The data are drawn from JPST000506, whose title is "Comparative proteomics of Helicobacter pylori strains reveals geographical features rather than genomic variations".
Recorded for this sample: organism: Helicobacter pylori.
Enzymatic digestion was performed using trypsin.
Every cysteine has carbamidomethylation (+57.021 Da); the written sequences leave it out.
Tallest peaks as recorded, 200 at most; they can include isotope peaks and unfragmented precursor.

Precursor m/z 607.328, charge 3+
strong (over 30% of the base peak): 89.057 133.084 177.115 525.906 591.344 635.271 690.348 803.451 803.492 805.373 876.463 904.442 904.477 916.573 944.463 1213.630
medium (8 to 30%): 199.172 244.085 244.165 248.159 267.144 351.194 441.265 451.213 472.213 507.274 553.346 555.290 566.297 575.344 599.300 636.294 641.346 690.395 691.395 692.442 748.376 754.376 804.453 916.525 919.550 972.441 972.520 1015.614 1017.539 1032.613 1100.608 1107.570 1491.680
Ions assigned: 248.16 (y2) | 575.34 (y5) | 803.45 (y7) | 916.53 (y8) | 1015.61 (y9) | 472.21 (b4) | 635.27 (b5) | 748.38 (b6) | 805.37 (b7) | 904.44 (b8) | 1017.54 (b9) | 804.45 (y7+i)
Assignment: RN[+0.9840]EAYIGVLIDDLVTK
Posterior probability: 95%
Alternative assignments: nothing close
Modifications: deamidation on N2 | Theoretical neutral mass: 1818.9727 Da | Explained intensity: 30% | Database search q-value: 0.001 | Protein: tRNA uridine 5-carboxymethylaminomethyl modification enzyme MnmG (mnmG, Q9ZML9) | Position in protein: 402-417